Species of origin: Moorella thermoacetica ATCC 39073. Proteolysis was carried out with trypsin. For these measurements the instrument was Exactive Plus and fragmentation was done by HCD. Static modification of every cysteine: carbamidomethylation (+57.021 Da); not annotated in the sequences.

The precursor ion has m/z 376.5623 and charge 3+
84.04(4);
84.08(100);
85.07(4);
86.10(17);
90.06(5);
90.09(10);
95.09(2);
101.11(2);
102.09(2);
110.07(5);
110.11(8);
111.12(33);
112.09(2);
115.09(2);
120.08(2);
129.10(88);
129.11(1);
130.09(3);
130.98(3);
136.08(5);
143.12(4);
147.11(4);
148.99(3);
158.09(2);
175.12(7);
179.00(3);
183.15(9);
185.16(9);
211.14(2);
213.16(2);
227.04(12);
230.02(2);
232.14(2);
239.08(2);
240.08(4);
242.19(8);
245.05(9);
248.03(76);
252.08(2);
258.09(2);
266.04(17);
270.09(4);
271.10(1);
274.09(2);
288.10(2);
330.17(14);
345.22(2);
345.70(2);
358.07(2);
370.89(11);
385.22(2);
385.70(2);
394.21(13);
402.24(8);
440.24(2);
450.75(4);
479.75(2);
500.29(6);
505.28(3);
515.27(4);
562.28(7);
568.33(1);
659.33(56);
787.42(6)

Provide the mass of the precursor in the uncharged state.
From (m/z − 1.00728) × 3 we get 1126.665 Da.

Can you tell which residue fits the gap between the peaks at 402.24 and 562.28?
The interval measures 160.04 and matches cysteine (C) with carbamidomethylation, residue mass 160.03.

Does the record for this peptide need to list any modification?
No modifications to list.

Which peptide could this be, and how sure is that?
{"KVLKPCGIGR": 0.99}

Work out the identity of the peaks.
K-NH3 immonium = 84.08, L/I immonium = 86.10, a1+ = 101.11, R-NH3 immonium = 112.09, y1-NH3+ = 158.09, y1+ = 175.12, b2-NH3+ = 211.14, y2+ = 232.14, y6++ = 330.17, y3+ = 345.22, parent-NH3+++ = 370.89, y4-NH3+ = 385.22, y7-NH3++ = 385.70, y7++ = 394.21, y4+ = 402.24, y8++ = 450.75, y9++ = 500.29, y5+ = 562.28, y6+ = 659.33, y7+ = 787.42

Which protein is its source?
5-hydroxybenzimidazole synthase BzaB (bzaB, Q2RHR5), residues 48 to 57; it is shared, with other genes numbering 1.

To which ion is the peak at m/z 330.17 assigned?
The peak at m/z 330.17 comes from y6++, that is, the last 6 residues (PCGIGR), charge 2+.

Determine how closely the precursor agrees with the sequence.
The deviation from the calculated m/z of 376.5621 is +0.5 ppm.

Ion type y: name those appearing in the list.
y1, y2, y3, y4, y5, y6, y7, y8 and y9.